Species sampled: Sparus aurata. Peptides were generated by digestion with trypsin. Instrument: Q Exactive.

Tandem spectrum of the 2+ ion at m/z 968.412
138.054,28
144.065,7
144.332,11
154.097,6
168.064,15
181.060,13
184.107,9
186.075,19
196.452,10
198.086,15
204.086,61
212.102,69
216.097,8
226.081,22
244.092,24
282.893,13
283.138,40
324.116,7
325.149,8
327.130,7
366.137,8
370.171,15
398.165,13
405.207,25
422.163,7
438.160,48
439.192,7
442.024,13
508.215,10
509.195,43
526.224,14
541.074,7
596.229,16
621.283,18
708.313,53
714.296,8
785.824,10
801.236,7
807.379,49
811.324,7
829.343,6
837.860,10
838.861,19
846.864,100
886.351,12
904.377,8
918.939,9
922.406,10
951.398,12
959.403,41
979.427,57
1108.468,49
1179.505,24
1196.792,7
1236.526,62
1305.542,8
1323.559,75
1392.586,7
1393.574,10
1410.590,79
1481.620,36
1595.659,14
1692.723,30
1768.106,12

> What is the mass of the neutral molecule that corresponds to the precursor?
By the relation M = (m/z − 1.00728) × 2, M is 1934.809 Da.

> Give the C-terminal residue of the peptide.
The residue is threonine (T).

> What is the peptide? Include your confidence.
QDPNASSGAEGDVSSERET
Confidence: 0.99
Runners-up: none

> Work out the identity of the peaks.
y3 at 405.207, y5 at 621.283, y6 at 708.313, y7 at 807.379, y8 at 922.406, y9 at 979.427, y10 at 1108.468, y11 at 1179.505, y12 at 1236.526, y13 at 1323.559, y14 at 1410.590, y15 at 1481.620, y16 at 1595.659, y17 at 1692.723, y17²⁺ at 846.864, y18²⁺ at 904.377, b2 at 244.092, b5 at 526.224, y13-H2O at 1305.542, y14-H2O at 1392.586, y14-NH3 at 1393.574, y17-H2O²⁺ at 837.860, b2-H2O at 226.081, b3-NH3 at 324.116, b4-NH3 at 438.160, b5-H2O at 508.215, b5-NH3 at 509.195, b6-NH3 at 596.229, b9-NH3 at 811.324, a2 at 216.097, parent-H2O²⁺ at 959.403, int(PN-CO) at 184.107, int(PN) at 212.102, int(PNA) at 283.138, int(DPN) at 327.130, int(PNAS) at 370.171, int(DPNA) at 398.165

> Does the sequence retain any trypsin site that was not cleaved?
The count is 1, after R17.

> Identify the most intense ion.
m/z 846.864 is identified as y17²⁺, representing the last 17 residues (PNASSGAEGDVSSERET), charge 2+.

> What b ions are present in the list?
b2 and b5.